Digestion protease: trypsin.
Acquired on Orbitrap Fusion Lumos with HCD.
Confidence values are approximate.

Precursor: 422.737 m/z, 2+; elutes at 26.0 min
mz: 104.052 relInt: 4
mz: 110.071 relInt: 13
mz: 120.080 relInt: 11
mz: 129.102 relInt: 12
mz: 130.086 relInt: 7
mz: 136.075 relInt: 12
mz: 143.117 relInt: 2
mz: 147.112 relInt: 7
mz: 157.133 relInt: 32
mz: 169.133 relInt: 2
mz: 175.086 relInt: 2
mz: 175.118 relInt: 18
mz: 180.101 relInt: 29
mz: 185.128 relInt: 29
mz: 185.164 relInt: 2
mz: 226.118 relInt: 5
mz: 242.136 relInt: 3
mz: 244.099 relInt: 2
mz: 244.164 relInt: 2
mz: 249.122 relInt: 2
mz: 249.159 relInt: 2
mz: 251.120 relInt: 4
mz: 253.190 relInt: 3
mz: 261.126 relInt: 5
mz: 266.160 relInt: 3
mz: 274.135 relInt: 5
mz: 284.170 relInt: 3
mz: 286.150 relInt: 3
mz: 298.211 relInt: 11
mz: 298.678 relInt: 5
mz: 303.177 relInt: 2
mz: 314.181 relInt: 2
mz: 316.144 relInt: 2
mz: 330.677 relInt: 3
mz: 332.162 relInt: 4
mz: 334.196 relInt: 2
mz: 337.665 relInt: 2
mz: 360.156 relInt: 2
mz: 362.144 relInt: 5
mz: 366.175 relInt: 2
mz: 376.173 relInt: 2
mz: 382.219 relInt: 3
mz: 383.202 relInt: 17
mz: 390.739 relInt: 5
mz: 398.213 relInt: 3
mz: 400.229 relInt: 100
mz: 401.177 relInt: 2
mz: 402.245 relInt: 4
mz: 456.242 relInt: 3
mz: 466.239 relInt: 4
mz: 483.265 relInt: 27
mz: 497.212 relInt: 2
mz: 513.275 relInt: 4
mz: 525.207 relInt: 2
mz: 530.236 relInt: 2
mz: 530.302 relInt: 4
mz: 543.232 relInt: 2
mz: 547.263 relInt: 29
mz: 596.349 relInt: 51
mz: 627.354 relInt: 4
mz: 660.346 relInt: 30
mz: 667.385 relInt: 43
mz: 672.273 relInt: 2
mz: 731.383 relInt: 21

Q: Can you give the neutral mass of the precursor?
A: 843.459 Da, obtained as 2 × (m/z − 1.00728).

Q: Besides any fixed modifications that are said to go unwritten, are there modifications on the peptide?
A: Yes; oxidation on M4.

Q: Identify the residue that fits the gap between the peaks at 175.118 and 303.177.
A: A residue mass of 128.059, that of glutamine (Q), matches the observed gap of 128.059.

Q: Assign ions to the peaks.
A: 175.118 -> y1 +R; 303.177 -> y2 +Q; 400.229 -> y3 +P; 547.263 -> y4 +M[Oxidation]; 274.135 -> y4^2; 660.346 -> y5 +L; 330.677 -> y5^2; 731.383 -> y6 +A; 185.128 -> b2 +LA; 298.211 -> b3 +L; 286.150 -> y2-NH3; 382.219 -> y3-H2O; 383.202 -> y3-NH3; 483.265 -> y4-CH4SO; 530.236 -> y4-NH3; 242.136 -> y4-CH4SO^2; 596.349 -> y5-CH4SO; 298.678 -> y5-CH4SO^2; 667.385 -> y6-CH4SO; 157.133 -> a2; 390.739 -> precursor-CH4SO^2; 226.118 -> internal PQ; 261.126 -> internal LM[Oxidation]; 332.162 -> internal ALM[Oxidation]; 104.052 -> imm(M)

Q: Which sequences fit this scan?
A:
1. LALM[Oxidation]PQR	0.99

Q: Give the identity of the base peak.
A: Peak at m/z 400.229, assigned y3: the last 3 residues (PQR), charge 1+.

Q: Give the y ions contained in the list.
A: y1, y2, y3, y4, y5 and y6.

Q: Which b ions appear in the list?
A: b2 and b3.

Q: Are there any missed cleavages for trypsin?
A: The peptide contains none.